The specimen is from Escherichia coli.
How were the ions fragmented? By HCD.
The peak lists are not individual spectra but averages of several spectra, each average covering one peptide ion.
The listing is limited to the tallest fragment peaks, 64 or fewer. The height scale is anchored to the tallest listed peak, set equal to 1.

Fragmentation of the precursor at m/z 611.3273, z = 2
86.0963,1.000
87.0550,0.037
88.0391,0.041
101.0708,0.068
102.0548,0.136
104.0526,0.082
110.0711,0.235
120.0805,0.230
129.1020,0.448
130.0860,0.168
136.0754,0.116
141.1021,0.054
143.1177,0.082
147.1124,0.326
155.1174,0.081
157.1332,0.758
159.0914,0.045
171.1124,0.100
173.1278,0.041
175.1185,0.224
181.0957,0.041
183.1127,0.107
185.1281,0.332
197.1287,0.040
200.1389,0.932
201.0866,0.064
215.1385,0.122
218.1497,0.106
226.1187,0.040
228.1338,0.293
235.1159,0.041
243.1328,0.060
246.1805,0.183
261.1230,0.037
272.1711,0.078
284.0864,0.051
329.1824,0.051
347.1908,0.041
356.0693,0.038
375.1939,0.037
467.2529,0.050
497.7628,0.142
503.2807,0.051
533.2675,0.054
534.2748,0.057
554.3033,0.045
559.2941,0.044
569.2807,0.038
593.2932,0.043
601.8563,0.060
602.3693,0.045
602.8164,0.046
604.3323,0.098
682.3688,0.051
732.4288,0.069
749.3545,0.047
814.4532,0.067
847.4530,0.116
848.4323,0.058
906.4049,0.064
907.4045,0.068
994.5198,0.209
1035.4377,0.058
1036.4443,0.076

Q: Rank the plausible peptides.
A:
- NIFDKTGAEVK 99%

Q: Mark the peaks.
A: immonium L/I = 86.0963, a1 = 87.0550, immonium D = 88.0391, immonium E = 102.0548, immonium F = 120.0805, y1-H2O = 129.1020, y1-NH3 = 130.0860, y1 = 147.1124, a2 = 200.1389, int. AE = 201.0866, b2 = 228.1338, y2 = 246.1805, y9(2+) = 497.7628, y5 = 503.2807, y10(2+) = 554.3033, parent-NH3(2+) = 602.8164, y6 = 604.3323, y7 = 732.4288, y9 = 994.5198

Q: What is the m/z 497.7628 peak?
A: m/z 497.7628: y9(2+), the last 9 residues (FDKTGAEVK), charge 2+.

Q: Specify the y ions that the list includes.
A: y1, y2, y5, y6, y7, y9 and y10.

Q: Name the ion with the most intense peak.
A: The ion immonium L/I gives the peak at m/z 86.0963; it corresponds to the immonium ion of leucine or isoleucine.